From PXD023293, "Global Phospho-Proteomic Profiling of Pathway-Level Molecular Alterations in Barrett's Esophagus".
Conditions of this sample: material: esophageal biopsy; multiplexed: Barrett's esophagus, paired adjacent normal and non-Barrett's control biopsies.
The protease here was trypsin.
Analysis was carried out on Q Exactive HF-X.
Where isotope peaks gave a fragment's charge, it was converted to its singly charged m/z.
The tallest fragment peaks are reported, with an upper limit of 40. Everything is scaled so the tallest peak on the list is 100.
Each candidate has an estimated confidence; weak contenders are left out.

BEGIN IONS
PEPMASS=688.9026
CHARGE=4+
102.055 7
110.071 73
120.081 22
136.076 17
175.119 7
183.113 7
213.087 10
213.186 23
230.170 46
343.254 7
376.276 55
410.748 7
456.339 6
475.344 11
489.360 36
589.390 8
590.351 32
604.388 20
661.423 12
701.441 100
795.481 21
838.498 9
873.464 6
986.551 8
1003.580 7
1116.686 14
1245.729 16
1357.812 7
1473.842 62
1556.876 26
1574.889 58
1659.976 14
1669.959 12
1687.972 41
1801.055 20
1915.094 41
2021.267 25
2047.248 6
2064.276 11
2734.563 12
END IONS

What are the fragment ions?
376.276 y_1 +K(tmt)
489.360 y_2 +I
604.388 y_3 +D
701.441 y_4 +P
838.498 y_5 +H
1116.686 b_6
1245.729 b_7 +E
1473.842 b_9 +LD
1574.889 b_10 +T
1687.972 b_11 +L
1801.055 b_12 +L
1915.094 b_13 +N
410.748 y_5-H2O++
1556.876 b_10-H2O
1669.959 b_11-H2O
1659.976 a_11
213.087 internal PD
102.055 imm E
110.071 imm H
230.170 tag ion

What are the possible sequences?
(tmt)-MVVAK(tmt)EELDTLLNHPDIK(tmt)
Reliability: 99%

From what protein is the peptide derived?
ADP-ribosylation factor-like protein 6 (ARL6, Q9H0F7), residues 102 to 119.

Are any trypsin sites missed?
1, on the C-terminal side of K5.

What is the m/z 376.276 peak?
You are looking at y_1 at m/z 376.276, which corresponds to the last residue (K), charge 1+.